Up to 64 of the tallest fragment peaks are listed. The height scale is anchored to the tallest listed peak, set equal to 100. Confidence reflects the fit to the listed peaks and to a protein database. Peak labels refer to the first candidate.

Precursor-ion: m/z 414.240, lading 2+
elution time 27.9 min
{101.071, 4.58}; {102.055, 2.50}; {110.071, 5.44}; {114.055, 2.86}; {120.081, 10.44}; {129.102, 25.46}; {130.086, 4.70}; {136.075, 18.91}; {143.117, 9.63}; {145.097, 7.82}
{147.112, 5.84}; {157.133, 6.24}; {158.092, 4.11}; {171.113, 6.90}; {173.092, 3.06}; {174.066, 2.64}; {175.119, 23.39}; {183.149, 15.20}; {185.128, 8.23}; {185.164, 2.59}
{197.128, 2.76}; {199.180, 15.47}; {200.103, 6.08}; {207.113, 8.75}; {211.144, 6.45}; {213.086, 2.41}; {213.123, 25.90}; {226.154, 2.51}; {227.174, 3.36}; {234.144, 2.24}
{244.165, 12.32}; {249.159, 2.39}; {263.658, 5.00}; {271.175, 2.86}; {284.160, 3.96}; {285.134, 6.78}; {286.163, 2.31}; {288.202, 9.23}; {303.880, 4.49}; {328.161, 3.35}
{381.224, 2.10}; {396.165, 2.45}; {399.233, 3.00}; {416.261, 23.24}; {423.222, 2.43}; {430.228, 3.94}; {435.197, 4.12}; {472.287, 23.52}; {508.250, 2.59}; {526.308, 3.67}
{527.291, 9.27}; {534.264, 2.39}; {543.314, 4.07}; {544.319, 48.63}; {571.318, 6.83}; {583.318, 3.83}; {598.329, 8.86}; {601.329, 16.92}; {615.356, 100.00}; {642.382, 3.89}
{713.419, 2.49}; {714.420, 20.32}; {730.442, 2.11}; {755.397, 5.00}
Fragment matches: [(615.356, "y5"), (544.319, "y4"), (213.123, "b2"), (175.119, "y1"), (416.261, "y3"), (714.420, "y6"), (143.117, "internal-VA-CO"), (527.291, "y4-NH3"), (288.202, "y2"), (598.329, "y5-NH3"), (185.128, "a2"), (171.113, "internal-VA"), (200.103, "internal-AQ"), (101.071, "Imm-Q"), (158.092, "y1-NH3"), (284.160, "b3"), (526.308, "y4-H2O"), (328.161, "internal-AQQ"), (399.233, "y3-NH3"), (271.175, "y2-NH3"), (114.055, "b1")]
Proposed sequence: (+42.01)-AVAQQLR
Match confidence: 99%
Intensity explained: 54%
Cleavages seen: 6 of 6
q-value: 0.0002
From protein: Neutrophil cytosol factor 4 (NCF4, Q15080)
Location: 2-8
Residues the ladder does not order: none

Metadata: Derived from Homo sapiens. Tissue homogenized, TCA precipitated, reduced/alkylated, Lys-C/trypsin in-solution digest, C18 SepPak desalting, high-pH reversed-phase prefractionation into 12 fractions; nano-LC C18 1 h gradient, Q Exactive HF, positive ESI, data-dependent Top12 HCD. Conditions of this sample: material: right atrium biopsy; clinical group: mitral valve regurgitation; fraction: 11. Proteolysis was carried out with trypsin. Fragmentation by HCD.